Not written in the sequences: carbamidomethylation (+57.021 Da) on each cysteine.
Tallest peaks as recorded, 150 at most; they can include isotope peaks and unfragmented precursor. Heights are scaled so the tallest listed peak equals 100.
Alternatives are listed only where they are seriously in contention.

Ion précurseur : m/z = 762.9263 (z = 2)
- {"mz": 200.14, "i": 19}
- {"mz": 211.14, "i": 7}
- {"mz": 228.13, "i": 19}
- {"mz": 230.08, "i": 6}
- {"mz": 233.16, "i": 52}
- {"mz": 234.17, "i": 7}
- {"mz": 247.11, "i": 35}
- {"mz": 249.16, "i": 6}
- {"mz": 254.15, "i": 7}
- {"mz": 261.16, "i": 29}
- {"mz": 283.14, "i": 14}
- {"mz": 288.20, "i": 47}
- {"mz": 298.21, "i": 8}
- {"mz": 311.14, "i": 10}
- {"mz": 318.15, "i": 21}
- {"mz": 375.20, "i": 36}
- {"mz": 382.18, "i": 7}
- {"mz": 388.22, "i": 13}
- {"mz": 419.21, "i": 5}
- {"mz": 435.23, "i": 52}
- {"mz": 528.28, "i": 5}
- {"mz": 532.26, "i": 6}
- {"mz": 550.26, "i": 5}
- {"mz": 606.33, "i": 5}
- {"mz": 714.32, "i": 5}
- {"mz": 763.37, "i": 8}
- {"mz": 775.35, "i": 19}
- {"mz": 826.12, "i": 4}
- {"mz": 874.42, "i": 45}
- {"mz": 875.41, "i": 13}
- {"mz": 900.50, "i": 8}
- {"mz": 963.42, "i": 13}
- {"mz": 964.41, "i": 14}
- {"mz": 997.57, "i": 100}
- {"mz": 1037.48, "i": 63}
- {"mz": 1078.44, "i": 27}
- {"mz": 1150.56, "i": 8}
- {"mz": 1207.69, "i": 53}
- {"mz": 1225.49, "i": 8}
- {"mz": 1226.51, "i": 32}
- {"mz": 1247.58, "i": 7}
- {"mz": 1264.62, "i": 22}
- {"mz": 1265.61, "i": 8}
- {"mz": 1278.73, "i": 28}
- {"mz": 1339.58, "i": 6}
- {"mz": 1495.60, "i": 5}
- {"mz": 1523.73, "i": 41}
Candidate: VM[+15.9949]APLPPVESLSLR [0.90]
Formula: C68H117N17O20S
Monoisotopic mass: 1523.8382 Da
Source protein: Glycosyl hydrolase family 3 (SYNPCC7002_A0075, A0ACD6B8F2)
Residues: 2-15
Order not shown by the fragments: V1-M2, P4-L5, P7-S12, L13-R14
Peak identities: 288.20 -> y2, 900.50 -> y8, 997.57 -> y9, 1207.69 -> y11, 1278.73 -> y12, 247.11 -> b2, 318.15 -> b3, 528.28 -> b5, 254.15 -> b3-CH4SO

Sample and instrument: The study covers Synechococcus sp. and Picosynechococcus sp. PCC 7002. Recorded for this sample: strain: PCC 7002; material: cells; medium: A+ medium, 37 °C, continuous light; treatment: biotin-phenol 2.5 mM 30 min then H2O2 10 mM 1 min (APEX2 labelling); extract: streptavidin enrichment of biotinylated proteins, on-bead trypsin digest. Digestion: trypsin. Mass spectrometer used: Q Exactive HF-X. Fragment m/z values are singly charged equivalents where a charge could be assigned, and as recorded otherwise.